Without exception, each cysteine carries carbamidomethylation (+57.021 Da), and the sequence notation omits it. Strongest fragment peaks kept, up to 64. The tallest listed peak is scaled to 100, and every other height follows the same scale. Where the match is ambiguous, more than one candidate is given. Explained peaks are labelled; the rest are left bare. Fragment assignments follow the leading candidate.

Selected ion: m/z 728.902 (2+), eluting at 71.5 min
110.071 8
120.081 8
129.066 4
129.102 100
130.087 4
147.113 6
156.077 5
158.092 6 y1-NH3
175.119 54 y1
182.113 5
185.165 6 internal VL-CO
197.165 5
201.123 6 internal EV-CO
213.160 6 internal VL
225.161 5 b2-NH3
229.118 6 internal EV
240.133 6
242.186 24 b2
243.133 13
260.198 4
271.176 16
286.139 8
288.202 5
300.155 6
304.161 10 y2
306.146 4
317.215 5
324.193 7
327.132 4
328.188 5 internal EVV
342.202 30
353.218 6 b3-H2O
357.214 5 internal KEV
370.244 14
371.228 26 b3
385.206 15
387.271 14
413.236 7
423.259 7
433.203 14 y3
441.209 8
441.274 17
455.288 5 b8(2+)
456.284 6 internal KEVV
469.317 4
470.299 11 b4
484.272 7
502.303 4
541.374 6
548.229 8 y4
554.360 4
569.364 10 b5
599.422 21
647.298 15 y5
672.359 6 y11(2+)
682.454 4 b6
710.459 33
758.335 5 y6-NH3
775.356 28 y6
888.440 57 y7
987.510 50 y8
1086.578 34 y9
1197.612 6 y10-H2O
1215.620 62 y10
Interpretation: LKEVVLQVDEER - almost certain
Modified residues: none; Bond coverage: 11 of 11; Source protein: Myosin-14 (Myh14, Q6URW6); Species: Mus musculus; Order taken from the database: none

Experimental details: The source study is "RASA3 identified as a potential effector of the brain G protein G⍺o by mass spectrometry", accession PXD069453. Taxon: Mus musculus. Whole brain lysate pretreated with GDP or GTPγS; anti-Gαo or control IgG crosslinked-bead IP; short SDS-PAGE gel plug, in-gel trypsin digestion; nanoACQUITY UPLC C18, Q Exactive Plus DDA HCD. Protein digestion was performed with trypsin. Instrument = Q Exactive Plus; fragmentation = HCD.